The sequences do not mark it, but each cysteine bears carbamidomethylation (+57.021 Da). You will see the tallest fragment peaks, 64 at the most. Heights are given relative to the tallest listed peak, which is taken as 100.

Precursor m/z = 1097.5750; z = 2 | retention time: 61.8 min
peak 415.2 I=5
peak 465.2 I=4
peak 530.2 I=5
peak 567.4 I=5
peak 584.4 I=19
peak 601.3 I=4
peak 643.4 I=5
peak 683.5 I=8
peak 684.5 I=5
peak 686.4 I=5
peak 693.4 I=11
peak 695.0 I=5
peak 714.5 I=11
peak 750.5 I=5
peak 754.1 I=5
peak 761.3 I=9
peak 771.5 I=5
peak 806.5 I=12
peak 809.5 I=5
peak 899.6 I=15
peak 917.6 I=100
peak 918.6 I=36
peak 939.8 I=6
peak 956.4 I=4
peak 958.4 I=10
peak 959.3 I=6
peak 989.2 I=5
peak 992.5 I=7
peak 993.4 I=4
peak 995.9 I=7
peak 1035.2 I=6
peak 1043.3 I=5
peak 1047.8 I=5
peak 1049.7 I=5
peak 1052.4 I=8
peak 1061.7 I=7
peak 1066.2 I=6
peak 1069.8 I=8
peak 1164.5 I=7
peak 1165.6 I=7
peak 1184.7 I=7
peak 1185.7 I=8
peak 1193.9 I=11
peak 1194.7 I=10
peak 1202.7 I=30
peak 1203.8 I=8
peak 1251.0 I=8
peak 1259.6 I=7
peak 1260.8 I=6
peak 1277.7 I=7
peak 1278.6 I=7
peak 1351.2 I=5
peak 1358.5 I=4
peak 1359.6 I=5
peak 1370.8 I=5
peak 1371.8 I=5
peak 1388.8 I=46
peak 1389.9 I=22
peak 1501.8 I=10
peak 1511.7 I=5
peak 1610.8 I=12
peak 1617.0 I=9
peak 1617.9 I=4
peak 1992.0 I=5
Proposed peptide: YDWLDIWDGIPHVGPLIGK (confidence 99%)
Molecular formula: C106H152N24O27; Monoisotopic mass: 2193.1259 Da; Bond coverage: 10 of 18; Precursor neutral mass: 2193.135 Da; Order not shown by the fragments: Y1-D2, D8-G9, P11-H12, G14-K19
Peak labels: 584.4 is y(6); 683.5 is y(7); 917.6 is y(9); 1202.7 is y(12); 1388.8 is y(13); 695.0 is y(13)^2; 1501.8 is y(14); 1617.0 is y(15); 958.4 is y(17)^2; 465.2 is b(3); 693.4 is b(5); 806.5 is b(6); 992.5 is b(7); 1164.5 is b(9); 1277.7 is b(10); 1511.7 is b(12); 1610.8 is b(13); 567.4 is y(6)-NH3; 899.6 is y(9)-H2O; 1069.8 is y(11)-H2O; 1184.7 is y(12)-H2O; 1185.7 is y(12)-NH3; 1370.8 is y(13)-H2O; 1259.6 is b(10)-H2O; 684.5 is y(7) 13C; 918.6 is y(9) 13C; 993.4 is b(7) 13C; 1203.8 is y(12) 13C; 1260.8 is b(10)-H2O 13C; 1389.9 is y(13) 13C; 1617.9 is y(15) 13C

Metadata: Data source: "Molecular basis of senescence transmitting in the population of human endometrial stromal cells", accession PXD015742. The sample analysed here came from Homo sapiens. Sample conditions: strain: endometrial stromal cells from menstrual blood; material: conditioned medium (secretome); treatment: untreated (young control); medium: serum-free DMEM/F12, 16 h conditioning. Proteolysis: trypsin. Acquired on LTQ Orbitrap Velos. Fragments were measured at unit resolution, so match them within 0.5 m/z.